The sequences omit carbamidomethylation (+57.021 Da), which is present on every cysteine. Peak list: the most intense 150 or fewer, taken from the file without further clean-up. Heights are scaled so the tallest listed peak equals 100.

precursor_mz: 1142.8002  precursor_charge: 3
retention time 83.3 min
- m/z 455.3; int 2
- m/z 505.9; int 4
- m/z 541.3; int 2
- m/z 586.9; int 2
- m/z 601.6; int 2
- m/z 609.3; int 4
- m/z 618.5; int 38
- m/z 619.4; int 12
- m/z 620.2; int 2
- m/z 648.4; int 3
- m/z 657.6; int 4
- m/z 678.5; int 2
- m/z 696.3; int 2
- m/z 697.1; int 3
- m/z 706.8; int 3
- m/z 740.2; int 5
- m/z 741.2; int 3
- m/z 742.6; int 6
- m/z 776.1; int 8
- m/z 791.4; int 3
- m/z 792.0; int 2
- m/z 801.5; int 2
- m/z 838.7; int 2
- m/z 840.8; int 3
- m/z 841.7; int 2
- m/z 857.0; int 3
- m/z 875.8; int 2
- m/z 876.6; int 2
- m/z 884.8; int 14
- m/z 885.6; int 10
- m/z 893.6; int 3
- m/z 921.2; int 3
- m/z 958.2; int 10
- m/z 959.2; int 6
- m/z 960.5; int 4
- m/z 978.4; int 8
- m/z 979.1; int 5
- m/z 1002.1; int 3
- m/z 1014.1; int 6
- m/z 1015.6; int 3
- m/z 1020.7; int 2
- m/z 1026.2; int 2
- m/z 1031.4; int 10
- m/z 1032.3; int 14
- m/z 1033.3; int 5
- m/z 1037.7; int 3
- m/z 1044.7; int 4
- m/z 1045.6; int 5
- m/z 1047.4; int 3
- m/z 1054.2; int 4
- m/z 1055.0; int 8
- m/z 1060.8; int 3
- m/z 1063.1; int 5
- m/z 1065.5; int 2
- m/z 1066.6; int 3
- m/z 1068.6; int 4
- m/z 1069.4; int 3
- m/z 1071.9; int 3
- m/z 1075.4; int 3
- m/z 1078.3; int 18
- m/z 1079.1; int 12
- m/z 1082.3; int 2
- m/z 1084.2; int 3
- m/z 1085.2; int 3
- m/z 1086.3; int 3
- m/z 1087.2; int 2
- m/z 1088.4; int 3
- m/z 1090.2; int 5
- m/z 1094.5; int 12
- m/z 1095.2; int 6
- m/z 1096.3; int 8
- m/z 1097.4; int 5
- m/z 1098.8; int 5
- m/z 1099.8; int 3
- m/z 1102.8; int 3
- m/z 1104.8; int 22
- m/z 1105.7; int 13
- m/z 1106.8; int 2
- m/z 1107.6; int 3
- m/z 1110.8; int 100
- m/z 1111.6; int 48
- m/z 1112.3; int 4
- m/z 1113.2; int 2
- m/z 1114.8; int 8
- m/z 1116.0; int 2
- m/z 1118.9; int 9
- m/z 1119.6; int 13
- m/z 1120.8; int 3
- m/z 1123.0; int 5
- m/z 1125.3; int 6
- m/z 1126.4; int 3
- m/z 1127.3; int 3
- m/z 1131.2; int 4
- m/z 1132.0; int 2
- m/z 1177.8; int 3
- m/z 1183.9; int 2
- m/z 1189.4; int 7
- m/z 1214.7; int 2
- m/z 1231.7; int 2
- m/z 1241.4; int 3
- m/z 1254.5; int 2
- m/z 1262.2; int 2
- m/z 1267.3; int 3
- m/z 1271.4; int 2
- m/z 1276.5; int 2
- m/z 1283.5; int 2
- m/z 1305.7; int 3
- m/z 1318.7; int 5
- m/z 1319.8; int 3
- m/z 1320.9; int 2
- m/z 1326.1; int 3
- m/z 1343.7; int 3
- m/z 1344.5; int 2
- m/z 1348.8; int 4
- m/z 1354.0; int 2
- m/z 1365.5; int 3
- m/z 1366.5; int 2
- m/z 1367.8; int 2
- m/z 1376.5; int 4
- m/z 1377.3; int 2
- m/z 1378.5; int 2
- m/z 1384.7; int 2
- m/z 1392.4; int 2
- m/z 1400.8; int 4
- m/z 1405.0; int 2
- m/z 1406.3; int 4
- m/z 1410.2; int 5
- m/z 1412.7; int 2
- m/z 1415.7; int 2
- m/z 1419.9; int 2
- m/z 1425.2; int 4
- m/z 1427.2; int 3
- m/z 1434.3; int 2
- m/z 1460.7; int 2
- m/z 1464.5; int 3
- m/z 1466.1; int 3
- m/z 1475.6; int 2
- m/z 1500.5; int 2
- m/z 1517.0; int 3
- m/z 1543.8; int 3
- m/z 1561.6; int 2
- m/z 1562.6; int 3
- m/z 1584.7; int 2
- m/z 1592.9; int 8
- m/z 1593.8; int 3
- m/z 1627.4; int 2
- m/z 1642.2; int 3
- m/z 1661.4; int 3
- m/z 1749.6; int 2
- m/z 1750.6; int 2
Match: LDS[Phospho]DS[Phospho]DEEDAQFFSMASGVPQTPAPEPSRR
Probability correct: 0.90
Competing matches: n/a
PTMs: phosphorylation on S3 and phosphorylation on S5; Molecular formula: C137H210N38O59P2S; Precursor mass error: -0.2 ppm; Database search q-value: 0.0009; Species: Mus musculus; Residues whose order the peaks leave open: L1-Q11, S14-V19, P20-R30
Matched peaks: 618.5: y11^2; 884.8: y17^2; 958.2: y18^2; 1031.4: y19^2; 1096.3: b19^2 or b20-H3PO4^2; 1267.3: b11-H3PO4; 1561.6: b13-H3PO4

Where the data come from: Species sampled: Mus musculus. The sample: material: hippocampus; time: 9 months of age; extract: TiO2-enriched phosphopeptides. Proteins were digested with trypsin. Measured on LTQ Orbitrap Elite (CID). Fragment m/z values are accurate only to about 0.5.